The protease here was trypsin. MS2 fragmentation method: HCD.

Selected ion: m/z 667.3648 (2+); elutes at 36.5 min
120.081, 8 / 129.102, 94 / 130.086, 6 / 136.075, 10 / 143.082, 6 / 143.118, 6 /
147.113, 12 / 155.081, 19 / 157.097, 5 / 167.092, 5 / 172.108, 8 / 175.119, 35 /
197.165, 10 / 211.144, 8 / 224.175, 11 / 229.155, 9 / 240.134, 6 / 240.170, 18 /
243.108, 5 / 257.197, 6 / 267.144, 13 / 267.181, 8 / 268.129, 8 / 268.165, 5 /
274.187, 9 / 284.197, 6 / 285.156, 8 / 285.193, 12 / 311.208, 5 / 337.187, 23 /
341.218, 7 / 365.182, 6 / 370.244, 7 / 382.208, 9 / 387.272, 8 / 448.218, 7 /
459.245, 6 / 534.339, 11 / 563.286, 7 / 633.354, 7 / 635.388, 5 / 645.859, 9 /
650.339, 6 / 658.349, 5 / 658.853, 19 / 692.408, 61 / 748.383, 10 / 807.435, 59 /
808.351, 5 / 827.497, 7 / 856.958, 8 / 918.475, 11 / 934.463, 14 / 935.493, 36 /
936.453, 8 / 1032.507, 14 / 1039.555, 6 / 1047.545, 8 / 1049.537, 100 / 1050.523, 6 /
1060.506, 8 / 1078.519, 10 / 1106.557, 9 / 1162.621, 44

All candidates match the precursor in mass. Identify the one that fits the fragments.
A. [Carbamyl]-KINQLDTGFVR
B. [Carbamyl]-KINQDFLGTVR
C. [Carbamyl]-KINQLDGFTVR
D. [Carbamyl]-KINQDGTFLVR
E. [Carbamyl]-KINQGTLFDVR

D fits best.

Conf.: 99%
Matched peaks: 175.119 y1, 274.187 y2, 387.272 y3, 534.339 y4, 635.388 y5, 692.408 y6, 807.435 y7, 935.493 y8, 1049.537 y9, 1162.621 y10, 172.108 b1, 285.193 b2, 370.244 y3-NH3, 918.475 y8-NH3, 459.245 y8-H2O(2+), 1032.507 y9-NH3, 267.181 b2-H2O, 268.165 b2-NH3, 382.208 b3-NH3, 257.197 a2, 658.853 p-NH3(2+), 243.108 internal NQ, 120.081 imm F